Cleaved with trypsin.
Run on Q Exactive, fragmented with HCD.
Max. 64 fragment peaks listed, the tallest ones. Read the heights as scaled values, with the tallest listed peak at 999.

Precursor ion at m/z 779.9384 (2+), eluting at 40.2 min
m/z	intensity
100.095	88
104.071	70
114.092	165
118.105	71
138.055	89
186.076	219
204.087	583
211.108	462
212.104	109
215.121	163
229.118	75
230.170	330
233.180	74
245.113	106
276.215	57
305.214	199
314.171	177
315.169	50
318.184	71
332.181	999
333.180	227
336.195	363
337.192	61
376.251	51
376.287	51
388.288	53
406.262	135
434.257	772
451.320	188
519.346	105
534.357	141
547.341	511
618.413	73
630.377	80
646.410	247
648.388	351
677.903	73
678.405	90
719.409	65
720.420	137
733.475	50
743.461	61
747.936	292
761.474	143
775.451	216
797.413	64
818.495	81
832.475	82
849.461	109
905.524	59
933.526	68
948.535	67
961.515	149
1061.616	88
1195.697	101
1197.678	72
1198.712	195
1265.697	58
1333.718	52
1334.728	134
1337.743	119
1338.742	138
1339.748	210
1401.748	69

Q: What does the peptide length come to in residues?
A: The peptide is 8 residues long.

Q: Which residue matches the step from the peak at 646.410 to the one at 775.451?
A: The difference is 129.041, which corresponds to glutamate (E), residue mass 129.043.

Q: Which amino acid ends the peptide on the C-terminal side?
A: It is lysine (K).

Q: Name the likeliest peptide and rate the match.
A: (tmtpro)-ELVEGEM(ox)K(tmtpro) 99%

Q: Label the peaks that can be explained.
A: 434.257 b(1), 547.341 b(2), 747.936 precursor-CH4SO 2+, 646.410 b(3), 775.451 b(4), 305.214 intact tag, 451.320 y(1), 961.515 b(6), 534.357 y(2)-CH4SO, 720.420 y(4)-CH4SO, 406.262 a(1), 849.461 y(5)-CH4SO, 519.346 a(2), 1061.616 y(7)-CH4SO, 832.475 b(5), 618.413 a(3), 933.526 a(6), 948.535 y(6)-CH4SO

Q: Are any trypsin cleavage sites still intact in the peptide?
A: Zero missed sites.